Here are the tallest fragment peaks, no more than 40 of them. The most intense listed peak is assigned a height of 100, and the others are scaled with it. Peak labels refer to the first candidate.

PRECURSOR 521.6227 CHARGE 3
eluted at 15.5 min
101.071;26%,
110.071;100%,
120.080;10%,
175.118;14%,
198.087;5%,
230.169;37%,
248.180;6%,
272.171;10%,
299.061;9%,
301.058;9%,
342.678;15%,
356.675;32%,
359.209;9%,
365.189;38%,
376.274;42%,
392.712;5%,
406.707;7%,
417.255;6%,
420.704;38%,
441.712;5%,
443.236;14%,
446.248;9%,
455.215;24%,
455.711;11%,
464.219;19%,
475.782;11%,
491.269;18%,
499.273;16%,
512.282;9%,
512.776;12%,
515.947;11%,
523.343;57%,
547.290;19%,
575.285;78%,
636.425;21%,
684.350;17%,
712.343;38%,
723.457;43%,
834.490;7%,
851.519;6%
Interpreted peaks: 376.274 is y1; 523.343 is y2; 636.425 is y3; 723.457 is y4; 851.519 is y5; 359.209 is b1; 446.248 is b2; 575.285 is b3; 712.343 is b4; 356.675 is b4 2+; 420.704 is b5 2+; 464.219 is b6 2+; 834.490 is y5-NH3; 417.255 is y5-H2O 2+; 455.215 is b6-H2O 2+; 455.711 is b6-NH3 2+; 547.290 is a3; 684.350 is a4; 515.947 is precursor-NH3 3+; 101.071 is immonium Q; 110.071 is immonium H; 120.080 is immonium F; 230.169 is intact tag
Ranking:
  [TMT6plex]-ESEHQSLFK[TMT6plex] | 99%
Modifications: a TMT 6/10/11-plex tag on the N-terminus and a TMT 6/10/11-plex tag on K9
Formula: C64[13C]8H113N15[15N]2O21
Theoretical neutral mass: 1561.8506 Da
Mass error: -2.8 ppm
Matched intensity: 77%
Backbone bonds with an ion: 8 of 8
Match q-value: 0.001
Protein match: Centrosomal protein 128 (CEP128, A0A8V0XJI2)
Position in protein: 914-922
Order not fixed by the main ion series: none

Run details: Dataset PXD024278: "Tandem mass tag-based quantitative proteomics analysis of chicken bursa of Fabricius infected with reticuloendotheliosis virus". The sample analysed here came from Gallus gallus. The peptides result from digestion with trypsin. Note that the data were acquired on Q Exactive Plus with HCD fragmentation.